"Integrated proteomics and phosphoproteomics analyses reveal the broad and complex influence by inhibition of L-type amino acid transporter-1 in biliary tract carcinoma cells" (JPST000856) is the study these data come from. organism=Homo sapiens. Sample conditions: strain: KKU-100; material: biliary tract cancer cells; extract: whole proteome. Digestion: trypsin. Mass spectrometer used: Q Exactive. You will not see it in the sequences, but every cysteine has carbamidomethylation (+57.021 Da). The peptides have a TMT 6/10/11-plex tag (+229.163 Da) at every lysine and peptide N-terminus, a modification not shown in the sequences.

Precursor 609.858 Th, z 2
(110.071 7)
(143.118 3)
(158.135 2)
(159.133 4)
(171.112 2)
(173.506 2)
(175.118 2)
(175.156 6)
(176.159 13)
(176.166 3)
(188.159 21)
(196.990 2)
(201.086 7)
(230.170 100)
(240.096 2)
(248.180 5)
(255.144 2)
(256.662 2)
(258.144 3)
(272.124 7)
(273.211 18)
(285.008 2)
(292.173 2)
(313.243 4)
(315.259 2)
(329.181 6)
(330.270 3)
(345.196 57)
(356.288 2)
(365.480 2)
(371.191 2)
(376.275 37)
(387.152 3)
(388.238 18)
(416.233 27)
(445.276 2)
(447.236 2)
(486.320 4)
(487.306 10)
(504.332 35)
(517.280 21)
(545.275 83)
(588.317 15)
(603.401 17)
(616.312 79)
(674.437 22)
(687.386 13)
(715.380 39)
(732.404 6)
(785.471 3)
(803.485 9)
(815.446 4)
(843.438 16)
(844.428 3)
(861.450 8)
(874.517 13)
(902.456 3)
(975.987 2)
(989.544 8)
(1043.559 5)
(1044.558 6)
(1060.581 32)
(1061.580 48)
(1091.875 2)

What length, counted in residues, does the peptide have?
A total of 7 residues.

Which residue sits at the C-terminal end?
Residue: lysine (K).

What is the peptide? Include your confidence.
#1 DAEAVQK - very strong, 99%

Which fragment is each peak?
230.170 cleaved tag, 545.275 b3, 616.312 b4, 345.196 b1, 715.380 b5, 376.275 y1, 504.332 y2, 416.233 b2, 674.437 y4, 517.280 a3, 388.238 a2, 603.401 y3, 843.438 b6, 588.317 a4, 687.386 a5, 874.517 y6, 487.306 y2-NH3, 803.485 y5, 201.086 AE internal, 272.124 AEA internal, 486.320 y2-H2O, 815.446 a6, 785.471 y5-H2O, 143.118 AV-CO internal, 371.191 AEAV internal, 171.112 AV internal

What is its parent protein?
Mitochondrial import receptor subunit TOM20 homolog (TOMM20, Q15388), residues 62 to 68.

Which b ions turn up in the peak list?
b1, b2, b3, b4, b5 and b6.

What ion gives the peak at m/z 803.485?
m/z 803.485 = y5; the last 5 residues (EAVQK), charge 1+.

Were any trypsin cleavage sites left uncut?
Count: 0.